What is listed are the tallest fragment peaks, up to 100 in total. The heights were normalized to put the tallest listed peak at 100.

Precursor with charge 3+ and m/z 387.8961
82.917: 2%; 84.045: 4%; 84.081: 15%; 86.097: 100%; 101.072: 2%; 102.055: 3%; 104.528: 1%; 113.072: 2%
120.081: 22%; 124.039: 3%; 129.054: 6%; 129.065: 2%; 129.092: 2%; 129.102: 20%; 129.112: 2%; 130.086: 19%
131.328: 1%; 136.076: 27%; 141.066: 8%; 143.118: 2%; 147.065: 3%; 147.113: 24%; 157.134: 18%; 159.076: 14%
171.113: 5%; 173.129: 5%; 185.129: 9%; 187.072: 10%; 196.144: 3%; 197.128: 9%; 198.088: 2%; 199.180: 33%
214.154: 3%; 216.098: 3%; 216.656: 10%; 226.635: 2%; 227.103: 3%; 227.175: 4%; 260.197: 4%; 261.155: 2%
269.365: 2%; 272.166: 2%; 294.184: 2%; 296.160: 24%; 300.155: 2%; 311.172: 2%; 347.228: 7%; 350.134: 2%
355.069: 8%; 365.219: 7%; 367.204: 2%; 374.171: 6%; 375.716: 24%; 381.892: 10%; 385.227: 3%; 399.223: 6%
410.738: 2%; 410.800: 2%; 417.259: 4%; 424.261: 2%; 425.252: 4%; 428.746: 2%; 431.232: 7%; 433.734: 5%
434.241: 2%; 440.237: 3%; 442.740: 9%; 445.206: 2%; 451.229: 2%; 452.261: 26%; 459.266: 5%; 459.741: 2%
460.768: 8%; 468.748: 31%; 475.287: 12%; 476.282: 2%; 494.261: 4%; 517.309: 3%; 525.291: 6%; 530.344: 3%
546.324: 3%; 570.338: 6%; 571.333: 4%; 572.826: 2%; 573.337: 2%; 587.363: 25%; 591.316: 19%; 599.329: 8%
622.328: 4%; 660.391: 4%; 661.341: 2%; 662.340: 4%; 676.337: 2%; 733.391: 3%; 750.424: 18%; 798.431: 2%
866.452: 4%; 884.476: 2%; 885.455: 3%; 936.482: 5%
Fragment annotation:
147.113,y1
260.197,y2
347.228,y3
475.287,y5
546.324,y6
425.252,y8(2+)
460.768,y9(2+)
517.309,y10(2+)
129.102,y1-H2O
130.086,y1-NH3
296.160,b3-NH3
452.261,b4-NH3
226.635,b4-NH3(2+)
599.329,b5-NH3
798.431,b8-NH3
399.223,b8-H2O(2+)
884.476,b9-H2O
885.455,b9-NH3
442.740,b9-H2O(2+)
101.072,a1
214.154,a2
381.892,p-H2O(3+)
198.088,GAS-H2O internal
216.098,GAS internal
84.045,immonium Q-NH3
84.081,immonium K-NH3
86.097,immonium L/I
120.081,immonium F
129.112,immonium R
Proposed peptide: QLARFAGASIK 99%
Mods: none
Calculated mass: 1160.6666 Da
Mass error: -0.1 ppm
Share of listed intensity explained: 44%
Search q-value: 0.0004
Protein: Insulin-like growth factor 2 mRNA-binding protein 2 (Igf2bp2, Q5SF07)
Organism: Mus musculus
Measured neutral mass: 1160.666 Da
Stretches of unproven order: R4-F5, G7-A8

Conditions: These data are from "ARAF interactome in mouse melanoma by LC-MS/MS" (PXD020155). The biological material was derived from Mus musculus. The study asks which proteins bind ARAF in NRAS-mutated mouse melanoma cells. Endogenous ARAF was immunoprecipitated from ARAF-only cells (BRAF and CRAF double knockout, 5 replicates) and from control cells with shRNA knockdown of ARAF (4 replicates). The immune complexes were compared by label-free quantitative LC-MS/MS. Peptides were produced with trypsin as the protease. Instrument: Q Exactive HF-X (fragmentation by HCD).